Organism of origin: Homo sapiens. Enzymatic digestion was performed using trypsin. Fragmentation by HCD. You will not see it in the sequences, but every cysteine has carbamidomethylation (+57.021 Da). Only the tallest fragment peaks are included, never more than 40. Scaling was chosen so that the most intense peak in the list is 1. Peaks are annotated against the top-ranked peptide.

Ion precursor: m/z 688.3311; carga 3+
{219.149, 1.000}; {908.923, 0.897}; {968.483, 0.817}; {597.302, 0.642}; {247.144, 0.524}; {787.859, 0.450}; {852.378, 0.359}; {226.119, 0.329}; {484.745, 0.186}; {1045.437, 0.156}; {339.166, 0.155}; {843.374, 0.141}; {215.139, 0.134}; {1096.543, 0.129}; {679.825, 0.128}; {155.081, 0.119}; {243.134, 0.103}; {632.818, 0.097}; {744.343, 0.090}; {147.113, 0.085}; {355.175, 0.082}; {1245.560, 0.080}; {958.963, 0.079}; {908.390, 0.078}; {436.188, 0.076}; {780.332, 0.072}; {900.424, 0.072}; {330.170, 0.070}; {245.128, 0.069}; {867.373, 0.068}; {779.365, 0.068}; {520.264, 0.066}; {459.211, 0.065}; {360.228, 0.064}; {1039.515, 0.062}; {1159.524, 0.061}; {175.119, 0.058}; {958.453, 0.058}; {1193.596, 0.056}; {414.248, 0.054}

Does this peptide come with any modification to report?
No reportable modification.

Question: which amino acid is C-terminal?
The residue is lysine (K).

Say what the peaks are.
y1: 147.113
y3: 436.188
y8: 1045.437
y10: 1245.560
y11++: 679.825
y12++: 744.343
y13++: 787.859
y14++: 852.378
y15++: 908.923
y16++: 958.453
b2: 247.144
b3: 360.228
y14-H2O++: 843.374
a2: 219.149
int LE-CO: 215.139
int LE: 243.134
int LESE: 459.211
y16++ 13C: 958.963

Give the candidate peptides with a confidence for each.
{"FVLESELSLHQQTDCEK": "99%"}

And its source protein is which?
Zinc finger protein 652 (ZNF652, Q9Y2D9), residues 281 to 297.